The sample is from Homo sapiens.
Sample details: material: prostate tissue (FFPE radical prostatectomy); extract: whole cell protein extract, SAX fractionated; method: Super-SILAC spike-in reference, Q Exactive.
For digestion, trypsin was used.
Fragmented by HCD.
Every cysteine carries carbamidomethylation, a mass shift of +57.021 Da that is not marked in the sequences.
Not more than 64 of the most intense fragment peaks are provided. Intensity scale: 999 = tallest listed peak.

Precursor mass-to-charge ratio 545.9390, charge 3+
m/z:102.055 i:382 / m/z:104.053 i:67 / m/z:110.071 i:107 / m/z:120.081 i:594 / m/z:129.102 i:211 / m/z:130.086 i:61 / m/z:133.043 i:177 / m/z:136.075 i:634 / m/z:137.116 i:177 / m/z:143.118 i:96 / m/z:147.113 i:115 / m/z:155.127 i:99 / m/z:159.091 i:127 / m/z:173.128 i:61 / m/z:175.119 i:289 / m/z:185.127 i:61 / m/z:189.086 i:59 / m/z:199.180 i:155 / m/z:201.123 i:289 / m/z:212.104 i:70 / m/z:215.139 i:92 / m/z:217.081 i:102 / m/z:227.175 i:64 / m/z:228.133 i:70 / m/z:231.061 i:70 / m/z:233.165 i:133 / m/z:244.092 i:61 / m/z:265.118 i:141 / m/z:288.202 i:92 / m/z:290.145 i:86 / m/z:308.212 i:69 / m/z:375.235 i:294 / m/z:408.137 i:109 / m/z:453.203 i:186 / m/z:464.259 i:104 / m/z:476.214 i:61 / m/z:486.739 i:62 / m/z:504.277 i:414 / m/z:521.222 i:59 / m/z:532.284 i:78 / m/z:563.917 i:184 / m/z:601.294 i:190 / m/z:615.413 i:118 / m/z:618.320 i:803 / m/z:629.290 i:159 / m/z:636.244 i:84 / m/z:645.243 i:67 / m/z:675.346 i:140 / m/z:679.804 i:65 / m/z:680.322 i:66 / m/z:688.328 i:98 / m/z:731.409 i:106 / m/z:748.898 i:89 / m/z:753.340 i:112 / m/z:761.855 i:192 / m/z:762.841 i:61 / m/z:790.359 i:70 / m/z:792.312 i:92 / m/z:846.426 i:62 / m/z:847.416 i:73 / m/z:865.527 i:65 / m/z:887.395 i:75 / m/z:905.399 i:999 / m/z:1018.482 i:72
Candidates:
1) LFREEN(+0.98)DINESIR | 99%
PTMs: deamidation on N6
Precursor mass error: +3.1 ppm
Order taken from the database: R3-E5
Labelled peaks: 102.06 E immonium, 120.08 F immonium, 173.13 int(SI-CO), 175.12 y1, 189.09 int(ES-CO), 201.12 int(SI), 217.08 int(ES), 228.13 int(IN), 231.06 int(N(+0.98)D), 233.17 a2, 244.09 int(NE), 288.20 y2, 375.24 y3, 453.20 b7 2+, 504.28 y4, 601.29 y5-NH3, 618.32 y5, 675.35 b5, 688.33 y11 2+, 731.41 y6, 753.34 y12-NH3 2+, 761.86 y12 2+, 846.43 y7, 887.40 b7-H2O, 905.40 b7, 1018.48 b8